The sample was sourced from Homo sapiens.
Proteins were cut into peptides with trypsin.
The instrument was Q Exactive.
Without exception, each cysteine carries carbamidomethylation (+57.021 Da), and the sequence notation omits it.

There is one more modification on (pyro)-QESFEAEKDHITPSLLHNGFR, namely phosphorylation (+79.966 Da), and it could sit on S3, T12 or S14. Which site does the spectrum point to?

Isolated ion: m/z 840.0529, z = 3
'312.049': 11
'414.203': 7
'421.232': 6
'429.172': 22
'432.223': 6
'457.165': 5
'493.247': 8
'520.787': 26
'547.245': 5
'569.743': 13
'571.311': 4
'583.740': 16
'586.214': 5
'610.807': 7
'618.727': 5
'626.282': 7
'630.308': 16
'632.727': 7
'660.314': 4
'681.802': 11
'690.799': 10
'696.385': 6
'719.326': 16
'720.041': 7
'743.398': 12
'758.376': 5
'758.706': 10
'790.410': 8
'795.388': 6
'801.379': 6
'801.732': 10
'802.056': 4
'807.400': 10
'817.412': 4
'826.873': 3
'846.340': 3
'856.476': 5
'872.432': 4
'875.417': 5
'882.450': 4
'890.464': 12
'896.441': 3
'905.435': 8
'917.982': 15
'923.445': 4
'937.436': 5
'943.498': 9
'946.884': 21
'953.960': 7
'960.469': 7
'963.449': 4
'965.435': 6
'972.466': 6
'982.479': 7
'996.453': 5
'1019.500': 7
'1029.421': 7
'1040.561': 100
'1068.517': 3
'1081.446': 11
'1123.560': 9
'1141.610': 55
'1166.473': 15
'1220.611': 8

b(10)^2+ at 632.727, y(16)^2+ at 917.982 and y(10) at 1141.610: consistent with S3, not with T12. y(9)^2+ at 520.787, y(9) at 1040.561 and y(10) at 1141.610 can be matched with the modification on S3, but not with it on S14. The modification is located at S3, i.e. (pyro)-QES(ph)FEAEKDHITPSLLHNGFR.

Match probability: 0.99
Annotation:
ion	m/z
y(9)	1040.561
y(10)	1141.610
y(9)^2+	520.787
y(5)	630.308
b(10)-H3PO4^2+	583.740
y(16)^2+	917.982
b(10)-H3PO4	1166.473
y(6)	743.398
b(12)-H3PO4^2+	690.799
prec-H3PO4^3+	807.400
y(8)	943.498
y(4)	493.247
b(9)-H3PO4	1029.421
b(10)^2+	632.727
y(12)^2+	696.385
b(4)-H3PO4	457.165
b(5)-H3PO4	586.214
y(7)	856.476
y(10)^2+	571.311
y(15)^2+	882.450